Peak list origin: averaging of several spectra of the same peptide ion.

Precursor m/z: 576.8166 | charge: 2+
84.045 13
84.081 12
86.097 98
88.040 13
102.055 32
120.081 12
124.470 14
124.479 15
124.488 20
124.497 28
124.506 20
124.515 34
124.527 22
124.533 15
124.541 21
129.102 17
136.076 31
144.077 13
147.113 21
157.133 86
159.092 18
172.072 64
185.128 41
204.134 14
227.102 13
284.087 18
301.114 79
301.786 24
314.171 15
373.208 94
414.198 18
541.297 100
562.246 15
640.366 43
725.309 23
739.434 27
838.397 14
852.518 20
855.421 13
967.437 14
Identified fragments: 147.113 = y1 | 373.208 = y3 | 541.297 = y5 | 640.366 = y6 | 739.434 = y7 | 852.518 = y8 | 172.072 = b2 | 301.114 = b3 | 414.198 = b4 | 129.102 = y1-18 | 284.087 = b3-17 | 144.077 = a2 | 227.102 = PE internal | 84.045 = E-18 immonium | 84.081 = K-17 immonium | 86.097 = L/I immonium | 102.055 = E immonium
Best candidate: NGELVVPAPEK
Certainty: 99%
Mods: none
Cleavages seen: 7 of 10
From protein: Quinoprotein glucose dehydrogenase (gcd, P15877)
Residues: 504-514
Order taken from the database: N1-G2, P7-A8, P9-E10

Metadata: The sample was prepared from Escherichia coli. The experiment used HCD for fragmentation.